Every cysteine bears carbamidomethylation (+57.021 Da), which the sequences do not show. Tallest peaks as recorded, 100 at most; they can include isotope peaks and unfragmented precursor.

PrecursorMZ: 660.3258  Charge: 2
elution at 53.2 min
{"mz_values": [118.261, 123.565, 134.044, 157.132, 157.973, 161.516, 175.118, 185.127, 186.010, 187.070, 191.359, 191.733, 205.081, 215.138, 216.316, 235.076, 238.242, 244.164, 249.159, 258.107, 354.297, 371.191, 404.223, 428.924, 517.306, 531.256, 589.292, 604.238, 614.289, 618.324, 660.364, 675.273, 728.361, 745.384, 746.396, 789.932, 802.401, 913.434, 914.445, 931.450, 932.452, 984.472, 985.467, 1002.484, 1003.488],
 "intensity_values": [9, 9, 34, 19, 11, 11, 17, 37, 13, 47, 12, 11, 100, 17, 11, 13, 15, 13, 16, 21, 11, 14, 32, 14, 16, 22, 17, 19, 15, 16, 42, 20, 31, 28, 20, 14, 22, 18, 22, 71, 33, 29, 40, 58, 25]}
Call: ITLNM(ox)GVGEAIAD
Chance of being right: 0.99
Calculated monoisotopic mass: 1318.6439 Da | Backbone bonds with an ion: 8 of 12 | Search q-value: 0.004
Matched peaks:
  205.081 y2+
  931.450 b9+
  1002.484 b10+
  187.070 y2-H2O+
  985.467 b10-NH3+
  185.127 int AI
  134.044 y1+
  932.452 b9+ M+1
  728.361 b7-NH3+
  984.472 b10-H2O+
  745.384 b7+
  1003.488 b10+ M+1
  802.401 b8+
  258.107 int GEA
  157.132 int AI-CO
  913.434 b9-H2O+
  589.292 b5+
  215.138 b2+
  371.191 y4-H2O+

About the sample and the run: Enzymatic digestion was performed using trypsin. The instrument in this experiment was Orbitrap Fusion Lumos; ions were fragmented by HCD.